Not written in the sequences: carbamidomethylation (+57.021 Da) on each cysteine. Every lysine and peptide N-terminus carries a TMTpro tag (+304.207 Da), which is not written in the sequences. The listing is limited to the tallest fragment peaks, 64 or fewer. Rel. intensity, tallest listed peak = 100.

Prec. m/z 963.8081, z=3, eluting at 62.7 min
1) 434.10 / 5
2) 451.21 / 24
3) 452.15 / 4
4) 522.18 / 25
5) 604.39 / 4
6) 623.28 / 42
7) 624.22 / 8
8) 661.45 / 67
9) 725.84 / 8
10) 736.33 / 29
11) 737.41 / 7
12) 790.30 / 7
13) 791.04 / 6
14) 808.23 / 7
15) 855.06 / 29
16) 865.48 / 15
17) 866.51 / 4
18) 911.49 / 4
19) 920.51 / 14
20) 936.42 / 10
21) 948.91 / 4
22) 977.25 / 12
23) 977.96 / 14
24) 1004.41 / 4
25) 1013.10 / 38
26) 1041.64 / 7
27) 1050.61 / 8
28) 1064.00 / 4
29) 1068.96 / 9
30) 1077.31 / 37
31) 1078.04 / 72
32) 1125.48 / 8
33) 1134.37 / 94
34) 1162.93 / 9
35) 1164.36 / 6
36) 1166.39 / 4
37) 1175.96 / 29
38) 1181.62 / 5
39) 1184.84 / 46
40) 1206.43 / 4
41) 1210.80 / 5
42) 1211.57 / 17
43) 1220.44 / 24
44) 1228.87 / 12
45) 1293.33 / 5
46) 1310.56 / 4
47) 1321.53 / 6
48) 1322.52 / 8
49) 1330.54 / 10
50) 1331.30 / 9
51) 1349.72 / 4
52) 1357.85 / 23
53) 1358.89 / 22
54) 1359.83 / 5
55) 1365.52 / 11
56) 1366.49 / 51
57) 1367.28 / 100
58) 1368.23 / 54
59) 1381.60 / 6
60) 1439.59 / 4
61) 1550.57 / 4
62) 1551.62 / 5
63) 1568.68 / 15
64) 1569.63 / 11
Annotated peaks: y1 at 451.21, y2 at 522.18, y3 at 623.28, y4 at 736.33, y5 at 865.48, y6 at 936.42, y7 at 1050.61, y8 at 1181.62, y9 at 1310.56, y10 at 1439.59, y11 at 1568.68, y15^2 at 1041.64, y17^2 at 1162.93, y18^2 at 1228.87, b4 at 808.23, b7 at 1206.43, b8 at 1321.53, b8^2 at 661.45, b9^2 at 725.84, b11^2 at 855.06, b12^2 at 920.51, b13^2 at 977.25, b14^2 at 1013.10, b16^2 at 1134.37, b17^2 at 1184.84, b18^2 at 1220.44, y11-H2O at 1550.57, b12-H2O^2 at 911.49, b15-NH3^2 or b15-H2O^2 at 1068.96, b15^2 or b6 at 1077.31, b16-NH3^2 or b16-H2O^2 at 1125.48, b17-NH3^2 or b17-H2O^2 at 1175.96, y1+i at 452.15, y3+i at 624.22, y4+i at 737.41, y5+i at 866.51, y11+i at 1569.63
Likeliest peptide: EMNERLEDEEEMNAELTAK, probability 0.99
Formula: C107[13C]14H199N27[15N]4O45S2; Calculated mass: 2888.4029 Da; Precursor error: -0.1 ppm; Backbone bonds with an ion: 15 of 18; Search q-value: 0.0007; Measured neutral mass: 2888.402 Da; Residues the ladder does not order: N3-E4, R5-E7

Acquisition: Source organism: Homo sapiens. Protein cleavage by trypsin. MS2 spectra: CID, acquired on Orbitrap Fusion Lumos. Low-resolution MS/MS; allow 0.5 m/z on fragment masses.